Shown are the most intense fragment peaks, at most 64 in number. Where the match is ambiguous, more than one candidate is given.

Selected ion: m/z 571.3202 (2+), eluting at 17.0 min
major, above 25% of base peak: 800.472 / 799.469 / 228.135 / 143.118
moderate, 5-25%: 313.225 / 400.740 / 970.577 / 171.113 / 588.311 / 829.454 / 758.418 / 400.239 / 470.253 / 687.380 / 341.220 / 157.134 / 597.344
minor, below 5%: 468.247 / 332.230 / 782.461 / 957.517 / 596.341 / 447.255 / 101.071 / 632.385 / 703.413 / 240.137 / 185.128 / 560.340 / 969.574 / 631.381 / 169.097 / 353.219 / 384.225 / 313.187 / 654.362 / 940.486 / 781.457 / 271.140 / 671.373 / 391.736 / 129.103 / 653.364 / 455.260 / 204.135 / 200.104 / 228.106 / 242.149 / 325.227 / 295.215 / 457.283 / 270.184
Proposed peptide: AIQAAVGENIR
Chance of being right: 99%
Mods: none; Precursor error: +0.6 ppm; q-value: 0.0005; Source protein: 2-isopropylmalate synthase (leuA, Q6LYC8); Neutral mass: 1140.626 Da
Peak identities: 588.31: y5 | 829.45: y8 | 758.42: y7 | 470.25: y9-H2O²⁺ | 687.38: y6 | 157.13: a2 | 957.52: y9 | 101.07: Q immonium | 185.13: b2 | 384.23: b4 | 313.19: b3 | 940.49: y9-NH3 | 455.26: b5
Probably mixed in: AVGIPAAIDKGK (2+), giving 171.11: b2 | 204.14: y2 | 228.14: b3 | 332.23: y3 | 341.22: b4 | 447.26: y4 | 560.34: y5 | 631.38: y6 | 799.47: y8 | 969.57: y10

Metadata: The study covers Nitratidesulfovibrio vulgaris str. Hildenborough and Methanococcus maripaludis S2. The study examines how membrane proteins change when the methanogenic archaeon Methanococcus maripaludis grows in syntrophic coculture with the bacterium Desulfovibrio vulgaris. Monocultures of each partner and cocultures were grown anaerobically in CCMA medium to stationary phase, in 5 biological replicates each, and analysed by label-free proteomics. Conditions of this sample: treatment: monoculture; material: whole cells; medium: CCMA medium, anaerobic, 37 °C; time: stationary phase. Digest: trypsin. Instrument = Orbitrap Exploris 480; fragmentation = HCD.